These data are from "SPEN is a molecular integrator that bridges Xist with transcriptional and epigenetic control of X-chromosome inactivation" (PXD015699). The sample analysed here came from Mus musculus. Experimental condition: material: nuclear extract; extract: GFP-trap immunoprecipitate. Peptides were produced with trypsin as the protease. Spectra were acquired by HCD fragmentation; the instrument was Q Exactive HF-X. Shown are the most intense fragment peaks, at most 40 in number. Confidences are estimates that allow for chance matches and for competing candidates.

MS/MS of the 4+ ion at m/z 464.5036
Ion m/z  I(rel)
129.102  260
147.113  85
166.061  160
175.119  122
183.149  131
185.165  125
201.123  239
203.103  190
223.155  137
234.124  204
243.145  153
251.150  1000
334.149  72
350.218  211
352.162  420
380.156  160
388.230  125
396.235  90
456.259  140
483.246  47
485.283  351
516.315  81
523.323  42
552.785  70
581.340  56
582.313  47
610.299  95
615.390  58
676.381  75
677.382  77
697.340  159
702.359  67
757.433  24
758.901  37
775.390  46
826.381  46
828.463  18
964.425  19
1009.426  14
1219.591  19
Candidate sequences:
1. IQPLAIDGGSKDEIDRK	good
Mods: none
Theoretical neutral mass: 1853.9847 Da
Error: +0.3 ppm
Intensity explained: 13%
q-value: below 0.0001
Source protein: DNA repair and recombination protein RAD54-like (Rad54l, P70270)
Location: 238-254
Order taken from the database: I1-P3, G8-K11, D12-R16
Ion assignments: y1-H2O at 129.102, y1 at 147.113, b5 at 523.323, y10²⁺ at 552.785, y11²⁺ at 610.299, y13²⁺ at 702.359, y14²⁺ at 758.901, y6 at 775.390, y11 at 1219.591